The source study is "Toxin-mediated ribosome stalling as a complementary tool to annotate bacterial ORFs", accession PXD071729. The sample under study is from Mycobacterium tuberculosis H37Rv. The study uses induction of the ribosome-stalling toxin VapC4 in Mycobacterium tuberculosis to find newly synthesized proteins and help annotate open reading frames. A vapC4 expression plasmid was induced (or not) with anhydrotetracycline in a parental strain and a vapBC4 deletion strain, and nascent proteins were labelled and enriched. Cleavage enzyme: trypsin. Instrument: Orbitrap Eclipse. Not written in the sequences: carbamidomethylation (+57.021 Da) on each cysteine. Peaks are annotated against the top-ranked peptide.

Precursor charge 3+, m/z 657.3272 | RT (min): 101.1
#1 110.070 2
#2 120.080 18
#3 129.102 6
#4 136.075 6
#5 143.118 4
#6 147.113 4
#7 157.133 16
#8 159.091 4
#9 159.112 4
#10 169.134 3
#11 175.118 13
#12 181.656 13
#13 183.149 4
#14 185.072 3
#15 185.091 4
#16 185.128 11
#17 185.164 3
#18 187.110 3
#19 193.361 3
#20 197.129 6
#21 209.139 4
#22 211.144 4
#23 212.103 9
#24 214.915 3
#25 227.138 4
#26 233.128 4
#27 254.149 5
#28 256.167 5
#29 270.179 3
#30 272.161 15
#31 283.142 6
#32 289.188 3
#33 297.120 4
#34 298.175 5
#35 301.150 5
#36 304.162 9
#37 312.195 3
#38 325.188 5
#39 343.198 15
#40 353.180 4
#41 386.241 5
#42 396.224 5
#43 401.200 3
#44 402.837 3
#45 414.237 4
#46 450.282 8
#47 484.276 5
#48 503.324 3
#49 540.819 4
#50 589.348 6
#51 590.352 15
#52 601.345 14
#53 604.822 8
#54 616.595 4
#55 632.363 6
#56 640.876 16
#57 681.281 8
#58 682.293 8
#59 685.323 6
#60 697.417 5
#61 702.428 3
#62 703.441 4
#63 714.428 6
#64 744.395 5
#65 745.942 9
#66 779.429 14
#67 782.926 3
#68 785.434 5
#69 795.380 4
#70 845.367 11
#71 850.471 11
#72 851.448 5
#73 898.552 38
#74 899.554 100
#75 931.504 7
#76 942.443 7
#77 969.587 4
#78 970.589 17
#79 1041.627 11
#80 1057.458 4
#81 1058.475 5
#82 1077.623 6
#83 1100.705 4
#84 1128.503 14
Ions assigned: 147.113 y1 +K, 289.188 y3 +AA, 503.324 y5 +LT, 632.363 y6 +E, 779.429 y7 +F, 850.471 y8 +A, 604.822 y11++ +PNF, 129.102 y1-H2O, 272.161 y3-NH3, 187.110 y4-NH3++, 297.120 b3-H2O, 120.080 immonium F
What it could be:
1. EGQAFSAAPNFAFELTAAK [0.90]
PTMs: none
Elemental formula: C90H132N22O28
Matched intensity: 14%
Bonds covered: 7 of 18
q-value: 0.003
Source protein: Long-chain-fatty-acid--AMP ligase FadD23 (fadD23, P9WQ47)
Location: 261-279
Protein's organism: Mycobacterium tuberculosis
Neutral mass: 1968.960 Da
Apparently also in the isolation window: SALAAPVLPVFAR [z=2] - 175.118 y1, 343.198 b4, 414.237 b5, 589.348 y5, 702.428 y6, 898.552 y8, 969.587 y9